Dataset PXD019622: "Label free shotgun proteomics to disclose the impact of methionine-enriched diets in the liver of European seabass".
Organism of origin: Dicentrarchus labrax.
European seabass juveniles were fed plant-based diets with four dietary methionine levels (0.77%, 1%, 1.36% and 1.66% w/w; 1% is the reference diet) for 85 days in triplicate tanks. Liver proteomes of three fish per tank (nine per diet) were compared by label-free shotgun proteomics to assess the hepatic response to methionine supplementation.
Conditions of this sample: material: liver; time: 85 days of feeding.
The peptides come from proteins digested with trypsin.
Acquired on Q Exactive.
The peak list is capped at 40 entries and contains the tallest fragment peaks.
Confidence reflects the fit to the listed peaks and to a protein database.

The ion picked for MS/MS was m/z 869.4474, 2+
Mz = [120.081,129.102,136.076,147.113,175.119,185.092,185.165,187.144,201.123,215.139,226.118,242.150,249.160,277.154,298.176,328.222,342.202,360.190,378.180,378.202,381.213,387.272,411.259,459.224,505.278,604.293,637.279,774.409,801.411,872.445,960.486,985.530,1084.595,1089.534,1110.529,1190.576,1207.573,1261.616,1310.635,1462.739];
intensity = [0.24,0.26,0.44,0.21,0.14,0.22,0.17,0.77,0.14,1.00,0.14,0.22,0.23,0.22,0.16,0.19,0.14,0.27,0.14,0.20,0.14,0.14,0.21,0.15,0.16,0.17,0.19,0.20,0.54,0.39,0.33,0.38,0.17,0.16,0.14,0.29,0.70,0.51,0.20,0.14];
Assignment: IYTVATEWSQGDLVR - 0.99
PTMs: none
Intensity explained: 29%
Marked peaks:
- 175.119: y1 +R
- 387.272: y3 +LV
- 774.409: y7
- 960.486: y8 +W
- 1089.534: y9 +E
- 1190.576: y10 +T
- 1261.616: y11 +A
- 277.154: b2 +IY
- 378.202: b3 +T
- 360.190: b3-H2O
- 249.160: a2
- 136.076: immonium Y